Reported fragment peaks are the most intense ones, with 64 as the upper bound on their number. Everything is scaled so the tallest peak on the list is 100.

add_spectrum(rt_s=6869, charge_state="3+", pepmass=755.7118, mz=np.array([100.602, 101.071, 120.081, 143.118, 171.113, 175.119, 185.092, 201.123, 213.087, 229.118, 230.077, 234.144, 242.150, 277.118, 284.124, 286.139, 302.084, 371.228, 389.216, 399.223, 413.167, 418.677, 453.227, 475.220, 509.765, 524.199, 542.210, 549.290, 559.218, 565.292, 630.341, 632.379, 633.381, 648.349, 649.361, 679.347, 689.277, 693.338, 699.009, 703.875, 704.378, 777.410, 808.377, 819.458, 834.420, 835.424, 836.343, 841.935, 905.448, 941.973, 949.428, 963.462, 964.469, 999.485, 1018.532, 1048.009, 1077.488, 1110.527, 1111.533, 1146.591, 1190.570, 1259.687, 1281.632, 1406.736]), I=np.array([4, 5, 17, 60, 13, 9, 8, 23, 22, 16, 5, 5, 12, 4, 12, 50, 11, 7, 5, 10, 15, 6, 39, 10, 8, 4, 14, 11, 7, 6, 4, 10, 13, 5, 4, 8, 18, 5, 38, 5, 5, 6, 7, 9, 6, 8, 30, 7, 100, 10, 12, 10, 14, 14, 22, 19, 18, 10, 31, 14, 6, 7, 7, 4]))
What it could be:
1. GIPDAEEFFLQLPENFKDR - 99%
Modifications: none
Chemical formula: C104H153N25O32
Calculated monoisotopic mass: 2264.1113 Da
Precursor error: +1.0 ppm
Intensity explained: 59%
Order taken from the database: G1-I2, A5-E6, P13-E14, N15-D18
Peak labels: 101.071 [immonium Q]; 120.081 [immonium F]; 143.118 [a2]; 171.113 [b2]; 175.119 [y1]; 185.092 [internal PD-CO]; 213.087 [internal PD]; 242.150 [internal LQ]; 277.118 [internal EF]; 284.124 [internal PDA]; 389.216 [internal FLQ]; 413.167 [internal PDAE]; 453.227 [y7 2+]; 509.765 [y8 2+]; 542.210 [internal PDAEE]; 565.292 [y9-NH3 2+]; 630.341 [y10 2+]; 679.347 [y5]; 689.277 [internal PDAEEF]; 699.009 [y17 3+]; 703.875 [y11 2+]; 704.378 [y11 2+ iso1]; 777.410 [y12 2+]; 841.935 [y13 2+]; 905.448 [y7]; 941.973 [y15 2+]; 999.485 [y16 2+]; 1018.532 [y8]; 1048.009 [y17 2+]; 1146.591 [y9]; 1259.687 [y10]; 1406.736 [y11]
Probable co-eluting peptide: DLGLFEDAVSDLSK (2+), giving 229.118 [b2]; 234.144 [y2]; 286.139 [b3]; 399.223 [b4]; 549.290 [y5]; 834.420 [y8]; 963.462 [y9]; 1110.527 [y10]

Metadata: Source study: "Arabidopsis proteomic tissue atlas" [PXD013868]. Sample from Arabidopsis thaliana. The digesting enzyme was trypsin. How were the spectra acquired? On Q Exactive HF, using HCD.